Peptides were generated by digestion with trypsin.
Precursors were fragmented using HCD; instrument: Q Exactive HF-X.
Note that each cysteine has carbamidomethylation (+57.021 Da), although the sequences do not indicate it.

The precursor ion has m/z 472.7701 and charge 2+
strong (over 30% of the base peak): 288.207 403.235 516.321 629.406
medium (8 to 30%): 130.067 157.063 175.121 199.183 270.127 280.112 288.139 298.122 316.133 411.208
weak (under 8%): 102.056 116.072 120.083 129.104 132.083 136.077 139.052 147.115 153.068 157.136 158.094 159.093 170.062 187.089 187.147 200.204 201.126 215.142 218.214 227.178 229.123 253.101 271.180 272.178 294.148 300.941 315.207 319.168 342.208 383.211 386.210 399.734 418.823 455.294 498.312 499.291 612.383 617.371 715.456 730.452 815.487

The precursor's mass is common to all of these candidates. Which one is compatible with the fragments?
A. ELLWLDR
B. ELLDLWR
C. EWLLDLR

Answer: C
The b and y ions that match come to 3 for A, 2 for B and 8 for C.

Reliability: 99%
Peaks accounted for:
m/z 102.06: a1
m/z 158.09: y1-NH3
m/z 159.09: immonium W
m/z 175.12: y1
m/z 199.18: int(LL-CO)
m/z 201.13: int(LD-CO)
m/z 227.18: int(LL)
m/z 229.12: int(LD)
m/z 271.18: y2-NH3
m/z 288.14: a2
m/z 288.21: y2
m/z 298.12: b2-H2O
m/z 315.21: y5²⁺
m/z 316.13: b2
m/z 342.21: int(LLD)
m/z 386.21: y3-NH3
m/z 399.73: y6-NH3²⁺
m/z 403.24: y3
m/z 411.21: b3-H2O
m/z 455.29: int(LLDL)
m/z 498.31: y4-H2O
m/z 499.29: y4-NH3
m/z 516.32: y4
m/z 612.38: y5-NH3
m/z 629.41: y5
m/z 815.49: y6